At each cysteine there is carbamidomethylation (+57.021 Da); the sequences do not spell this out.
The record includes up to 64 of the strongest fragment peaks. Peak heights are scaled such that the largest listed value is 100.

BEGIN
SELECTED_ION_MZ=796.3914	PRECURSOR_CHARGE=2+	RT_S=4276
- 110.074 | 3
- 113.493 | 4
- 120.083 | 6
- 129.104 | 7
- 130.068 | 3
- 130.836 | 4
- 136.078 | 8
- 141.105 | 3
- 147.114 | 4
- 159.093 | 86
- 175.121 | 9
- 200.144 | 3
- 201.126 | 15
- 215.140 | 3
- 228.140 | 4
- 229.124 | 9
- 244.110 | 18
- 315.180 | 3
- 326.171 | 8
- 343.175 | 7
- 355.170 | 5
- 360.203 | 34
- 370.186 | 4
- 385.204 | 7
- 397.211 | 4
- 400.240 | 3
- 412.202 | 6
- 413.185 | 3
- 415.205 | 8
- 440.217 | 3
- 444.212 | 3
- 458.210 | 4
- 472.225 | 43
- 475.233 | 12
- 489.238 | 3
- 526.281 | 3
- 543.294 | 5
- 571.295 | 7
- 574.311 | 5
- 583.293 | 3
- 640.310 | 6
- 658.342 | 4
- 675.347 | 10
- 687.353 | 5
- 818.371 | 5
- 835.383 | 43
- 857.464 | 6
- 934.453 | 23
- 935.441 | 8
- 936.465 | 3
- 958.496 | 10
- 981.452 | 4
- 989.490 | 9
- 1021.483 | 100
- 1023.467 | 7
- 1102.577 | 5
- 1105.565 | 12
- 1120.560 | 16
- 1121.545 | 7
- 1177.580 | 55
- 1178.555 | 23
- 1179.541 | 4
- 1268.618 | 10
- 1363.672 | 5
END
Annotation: y1 (175.121), y3 (360.203), y4 (475.233), y6 (675.347), y7 (835.383), y8 (934.453), y9 (1021.483), y10 (1120.560), y11 (1177.580), y12 (1363.672), b2 (229.124), b3 (415.205), b4 (472.225), b5 (571.295), y3-NH3 (343.175), y4-NH3 (458.210), a2 (201.126), internal WG (244.110), imm. W (159.093)
Best hit: DLWGVSVCTVDGQR (confidence 0.99)
Modifications: only the fixed ones
Elemental formula: C67H106N20O23S
Calculated monoisotopic mass: 1590.7460 Da
Intensity explained: 67%
Bond coverage: 10 of 13
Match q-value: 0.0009
Source protein: Glutaminase kidney isoform, mitochondrial (GLS, O94925)
Location: 259-272
Protein's organism: Homo sapiens
Precursor neutral mass: 1590.768 Da

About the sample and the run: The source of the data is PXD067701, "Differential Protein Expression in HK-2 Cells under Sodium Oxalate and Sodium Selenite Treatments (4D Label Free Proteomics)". In terms of species, the sample is from Homo sapiens. Sample details: strain: HK-2; material: cells. Proteins were proteolysed with trypsin. These are HCD spectra acquired on Q Exactive.